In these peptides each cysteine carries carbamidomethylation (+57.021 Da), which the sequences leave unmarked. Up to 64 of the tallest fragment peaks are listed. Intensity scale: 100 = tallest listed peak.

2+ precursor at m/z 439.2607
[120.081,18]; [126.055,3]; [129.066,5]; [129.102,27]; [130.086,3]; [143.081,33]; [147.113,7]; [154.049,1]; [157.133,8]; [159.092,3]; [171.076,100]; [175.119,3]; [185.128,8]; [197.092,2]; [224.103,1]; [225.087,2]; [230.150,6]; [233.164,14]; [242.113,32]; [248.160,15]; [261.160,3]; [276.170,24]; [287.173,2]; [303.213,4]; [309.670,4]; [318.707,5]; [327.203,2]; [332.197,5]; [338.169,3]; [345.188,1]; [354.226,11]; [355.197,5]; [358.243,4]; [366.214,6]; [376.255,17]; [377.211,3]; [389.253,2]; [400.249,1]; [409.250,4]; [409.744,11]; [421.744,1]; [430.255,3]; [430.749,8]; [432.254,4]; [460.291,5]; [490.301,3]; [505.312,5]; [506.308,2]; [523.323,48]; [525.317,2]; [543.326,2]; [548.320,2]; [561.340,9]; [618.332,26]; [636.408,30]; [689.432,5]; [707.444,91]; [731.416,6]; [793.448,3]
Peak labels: immonium F at 120.08 | y1-H2O at 129.10 | y1-NH3 at 130.09 | a1 at 143.08 | y1 at 147.11 | int AL-CO at 157.13 | b1 at 171.08 | int AL at 185.13 | b2-H2O at 224.10 | b2-NH3 at 225.09 | y2-H2O at 230.15 | int LF-CO at 233.16 | b2 at 242.11 | y2 at 248.16 | int LF at 261.16 | int FK at 276.17 | y5²⁺ at 318.71 | a3 at 327.20 | int ALF at 332.20 | b3-NH3 at 338.17 | y6²⁺ at 354.23 | b3 at 355.20 | y3-H2O at 358.24 | y3 at 376.26 | int LFK at 389.25 | precursor-H2O²⁺ at 430.26 | precursor-NH3²⁺ at 430.75 | int ALFK at 460.29 | int LFKT at 490.30 | y4-H2O at 505.31 | y4 at 523.32 | y5 at 636.41 | y6-H2O at 689.43 | y6 at 707.44
Proposed sequence: (ac)-QALFKTK, 85%; else other, 15%
Chemical formula: C41H68N10O11
Monoisotopic mass: 876.5069 Da
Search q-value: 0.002
Order taken from the database: none

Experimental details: Sample details: run type: standard; material: synthetic tryptic peptide pool. Instrument and fragmentation method: Orbitrap Fusion ETD, HCD. The peptides are synthetic standards.